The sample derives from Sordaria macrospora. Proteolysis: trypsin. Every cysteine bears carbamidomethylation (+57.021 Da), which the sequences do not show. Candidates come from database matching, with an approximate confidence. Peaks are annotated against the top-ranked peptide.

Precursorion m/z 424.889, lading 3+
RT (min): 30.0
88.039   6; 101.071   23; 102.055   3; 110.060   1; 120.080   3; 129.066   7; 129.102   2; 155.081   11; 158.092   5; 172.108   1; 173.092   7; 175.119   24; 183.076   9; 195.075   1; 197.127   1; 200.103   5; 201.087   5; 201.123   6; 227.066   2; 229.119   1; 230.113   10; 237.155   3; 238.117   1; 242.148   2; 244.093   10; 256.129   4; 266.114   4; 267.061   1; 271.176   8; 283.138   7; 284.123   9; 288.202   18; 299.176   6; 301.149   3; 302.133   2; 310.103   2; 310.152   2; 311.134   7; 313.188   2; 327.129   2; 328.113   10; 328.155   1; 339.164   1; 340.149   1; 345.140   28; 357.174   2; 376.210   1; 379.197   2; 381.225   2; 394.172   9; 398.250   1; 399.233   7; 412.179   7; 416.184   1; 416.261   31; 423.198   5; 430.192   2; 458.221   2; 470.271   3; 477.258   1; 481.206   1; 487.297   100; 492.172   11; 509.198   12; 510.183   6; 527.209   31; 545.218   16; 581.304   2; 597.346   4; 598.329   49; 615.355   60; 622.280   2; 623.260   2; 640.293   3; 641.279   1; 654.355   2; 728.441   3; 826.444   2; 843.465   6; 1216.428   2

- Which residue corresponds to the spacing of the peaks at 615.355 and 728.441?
  With a residue mass of 113.084, leucine or isoleucine (L/I) matches the gap of 113.086.

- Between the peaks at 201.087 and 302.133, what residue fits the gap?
  The peaks are 101.046 apart, matching threonine (T) with residue mass 101.048.

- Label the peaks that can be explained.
  88.039 -> imm(D) | 101.071 -> imm(Q) | 102.055 -> a(1) | 158.092 -> y(1)-NH3 | 172.108 -> internal QA-CO | 173.092 -> a(2) | 175.119 -> y(1) | 183.076 -> b(2)-H2O | 200.103 -> internal QA | 201.087 -> b(2) | 201.123 -> internal DL-CO | 229.119 -> internal DL | 230.113 -> internal TQ | 242.148 -> internal LQ | 244.093 -> internal QD | 271.176 -> y(2)-NH3 | 283.138 -> internal ATQ-H2O | 284.123 -> b(3)-H2O | 288.202 -> y(2) | 301.149 -> internal ATQ | 302.133 -> b(3) | 313.188 -> internal LQA | 327.129 -> internal TQD-H2O | 345.140 -> internal TQD | 357.174 -> internal QDL | 398.250 -> y(3)-H2O | 399.233 -> y(3)-NH3 | 412.179 -> b(4)-H2O | 416.261 -> y(3) | 430.192 -> b(4) | 458.221 -> internal TQDL | 470.271 -> y(4)-NH3 | 477.258 -> y(8)-H2O 2+ | 487.297 -> y(4) | 527.209 -> b(5)-H2O | 545.218 -> b(5) | 598.329 -> y(5)-NH3 | 615.355 -> y(5) | 640.293 -> b(6)-H2O | 641.279 -> b(6)-NH3 | 728.441 -> y(6) | 826.444 -> y(7)-NH3 | 843.465 -> y(7)

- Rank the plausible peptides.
  EATQDLQAQLR
Match probability: 99%
Runners-up: nothing close

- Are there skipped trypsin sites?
  The peptide contains none.

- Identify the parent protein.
  V-type proton ATPase catalytic subunit A (SMACR_07533, A0A8S8ZUJ3), residues 785 to 795.

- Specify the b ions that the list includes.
  b2, b3, b4 and b5.

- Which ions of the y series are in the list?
  y1, y2, y3, y4, y5, y6 and y7.